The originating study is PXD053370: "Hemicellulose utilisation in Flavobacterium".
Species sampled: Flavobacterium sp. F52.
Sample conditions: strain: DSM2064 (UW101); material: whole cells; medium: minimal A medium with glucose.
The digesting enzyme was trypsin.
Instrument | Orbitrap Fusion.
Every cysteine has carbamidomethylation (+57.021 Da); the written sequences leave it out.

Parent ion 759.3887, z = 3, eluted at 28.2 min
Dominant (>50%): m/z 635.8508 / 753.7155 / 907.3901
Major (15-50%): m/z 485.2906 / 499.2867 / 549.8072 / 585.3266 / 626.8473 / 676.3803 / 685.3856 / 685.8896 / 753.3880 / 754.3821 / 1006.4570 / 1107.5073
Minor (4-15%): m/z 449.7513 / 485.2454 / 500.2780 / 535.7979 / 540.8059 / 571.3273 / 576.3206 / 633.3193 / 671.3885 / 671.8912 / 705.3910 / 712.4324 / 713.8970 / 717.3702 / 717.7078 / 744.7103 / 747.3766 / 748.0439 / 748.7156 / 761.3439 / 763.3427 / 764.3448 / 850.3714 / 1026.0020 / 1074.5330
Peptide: KPTGISKGEVTATVGSYDFYR, confident
Chemical formula: C102H158N26O33; Error: -1.8 ppm; Bond coverage: 12 of 20; Residues whose order the peaks leave open: T3-K7, G8-E9, Y17-D18, F19-R21
Fragment annotation: 449.7513 b9(2+), 485.2454 y3, 499.2867 b10(2+), 540.8059 b11-18(2+), 549.8072 b11(2+), 576.3206 b12-18(2+), 585.3266 b12(2+), 626.8473 b13-18(2+), 635.8508 b13(2+), 676.3803 b14-18(2+), 685.3856 b14(2+), 685.8896 b14(2+)+i, 712.4324 b7, 713.8970 b15(2+), 753.3880 prec-18(3+), 753.7155 prec-17(3+), 763.3427 y5, 850.3714 y6, 907.3901 y7, 1006.4570 y8, 1026.0020 y19(2+), 1074.5330 y20(2+), 1107.5073 y9